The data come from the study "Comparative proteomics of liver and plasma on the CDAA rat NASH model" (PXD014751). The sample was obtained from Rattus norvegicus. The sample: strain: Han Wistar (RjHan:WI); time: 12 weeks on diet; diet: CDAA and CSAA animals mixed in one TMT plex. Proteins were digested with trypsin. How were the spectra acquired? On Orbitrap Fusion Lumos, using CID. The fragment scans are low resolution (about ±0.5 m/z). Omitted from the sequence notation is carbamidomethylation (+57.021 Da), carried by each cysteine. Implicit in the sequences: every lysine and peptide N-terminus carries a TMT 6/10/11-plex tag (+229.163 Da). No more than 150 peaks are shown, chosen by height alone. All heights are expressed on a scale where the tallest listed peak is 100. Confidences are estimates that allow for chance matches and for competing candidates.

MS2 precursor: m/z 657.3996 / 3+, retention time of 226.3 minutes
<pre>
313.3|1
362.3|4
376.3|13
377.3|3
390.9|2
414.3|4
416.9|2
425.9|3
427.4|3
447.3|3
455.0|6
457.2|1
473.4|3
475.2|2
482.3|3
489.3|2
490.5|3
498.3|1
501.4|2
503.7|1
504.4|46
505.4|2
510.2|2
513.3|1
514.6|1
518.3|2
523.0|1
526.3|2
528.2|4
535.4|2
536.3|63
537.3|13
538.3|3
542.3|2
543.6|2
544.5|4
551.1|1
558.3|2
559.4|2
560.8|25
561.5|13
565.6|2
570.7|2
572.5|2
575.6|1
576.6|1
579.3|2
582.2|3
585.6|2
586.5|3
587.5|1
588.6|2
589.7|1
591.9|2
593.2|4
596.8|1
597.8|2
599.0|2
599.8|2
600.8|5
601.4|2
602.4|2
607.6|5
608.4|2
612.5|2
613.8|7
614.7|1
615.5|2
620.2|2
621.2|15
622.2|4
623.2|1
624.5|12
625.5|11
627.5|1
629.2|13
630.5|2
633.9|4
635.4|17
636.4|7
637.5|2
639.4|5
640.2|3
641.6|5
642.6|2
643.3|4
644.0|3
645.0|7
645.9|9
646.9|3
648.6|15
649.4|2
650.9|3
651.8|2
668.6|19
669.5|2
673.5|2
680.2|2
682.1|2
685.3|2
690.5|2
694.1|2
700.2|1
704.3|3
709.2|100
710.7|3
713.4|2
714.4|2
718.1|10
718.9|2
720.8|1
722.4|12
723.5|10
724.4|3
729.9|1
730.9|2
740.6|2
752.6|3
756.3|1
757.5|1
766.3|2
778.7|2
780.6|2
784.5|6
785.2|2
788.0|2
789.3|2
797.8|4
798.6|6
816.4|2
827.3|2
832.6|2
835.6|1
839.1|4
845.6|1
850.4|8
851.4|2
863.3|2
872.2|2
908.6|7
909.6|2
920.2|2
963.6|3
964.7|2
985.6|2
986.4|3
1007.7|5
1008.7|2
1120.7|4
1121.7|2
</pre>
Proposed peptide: AIPIVGQVLQSVCK (confidence 99%)
Molecular formula: C83[13C]8H158N20[15N]2O23S
Explained intensity: 51%
Observed mass: 1969.177 Da
Residues the ladder does not order: A1-I2, P3-Q7
Labelled peaks: y1 (376.3); y2 (536.3); y3 (635.4); y4 (722.4); y5 (850.4); y6 (963.6); b2 (414.3); b7 (908.6); b8 (1007.7); b8++ (504.4); b9 (1120.7); b9++ (560.8); b11++ (668.6); b12++ (718.1); b12-H2O++ (709.2); y9++ or b4 (624.5); y1 isotope (377.3); y2 isotope (537.3); y3 isotope (636.4); y5 isotope (851.4); b7 isotope (909.6); y6 isotope (964.7); b8 isotope (1008.7); b9 isotope (1121.7)